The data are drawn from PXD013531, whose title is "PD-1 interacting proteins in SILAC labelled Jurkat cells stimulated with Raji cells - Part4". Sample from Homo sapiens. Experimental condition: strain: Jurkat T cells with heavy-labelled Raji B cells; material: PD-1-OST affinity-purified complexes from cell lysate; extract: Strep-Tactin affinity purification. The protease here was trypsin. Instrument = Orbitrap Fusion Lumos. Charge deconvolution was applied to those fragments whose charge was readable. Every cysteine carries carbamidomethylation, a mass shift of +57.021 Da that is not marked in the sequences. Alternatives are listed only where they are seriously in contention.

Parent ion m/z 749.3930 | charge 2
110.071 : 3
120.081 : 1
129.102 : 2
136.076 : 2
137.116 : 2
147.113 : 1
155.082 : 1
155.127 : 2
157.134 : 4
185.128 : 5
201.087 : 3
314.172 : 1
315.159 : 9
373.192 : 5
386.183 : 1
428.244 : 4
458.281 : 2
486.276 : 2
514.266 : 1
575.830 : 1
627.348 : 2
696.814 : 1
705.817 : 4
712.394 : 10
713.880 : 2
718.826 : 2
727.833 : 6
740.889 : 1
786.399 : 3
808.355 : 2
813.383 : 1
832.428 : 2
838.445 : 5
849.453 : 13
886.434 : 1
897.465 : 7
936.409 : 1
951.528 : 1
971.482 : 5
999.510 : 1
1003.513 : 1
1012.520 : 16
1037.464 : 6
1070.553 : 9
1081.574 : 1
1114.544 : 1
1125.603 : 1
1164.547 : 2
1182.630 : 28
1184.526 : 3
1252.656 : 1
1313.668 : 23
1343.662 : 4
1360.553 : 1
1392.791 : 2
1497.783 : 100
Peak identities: y1 +K[+8.0142] (155.127), y2 +C (315.159), y3 +L (428.244), y6 +GQV (712.394), y7 +H (849.453), y8 +Y (1012.520), y9 +L (1125.603), y10 +G (1182.630), y11 +M (1313.668), y12^2+ +L (713.880), b2 +AL (185.128), b4 +MG (373.192), b5 +L (486.276), b7 +YH (786.399), b9 +GQ (971.482), b10 +V (1070.553), b12 +LC (1343.662), y1-18 (137.116), y7-17 (832.428), a2 (157.134), a5 (458.281), precursor-17^2+ (740.889), precursor (1497.783), immonium H (110.071), immonium Y (136.076)
Top candidate: ALMGLYHGQVLCK[+8.0142] - confident, 99%
PTMs: a heavy SILAC label on K13
Share of listed intensity explained: 79%
Residues whose order the peaks leave open: G8-Q9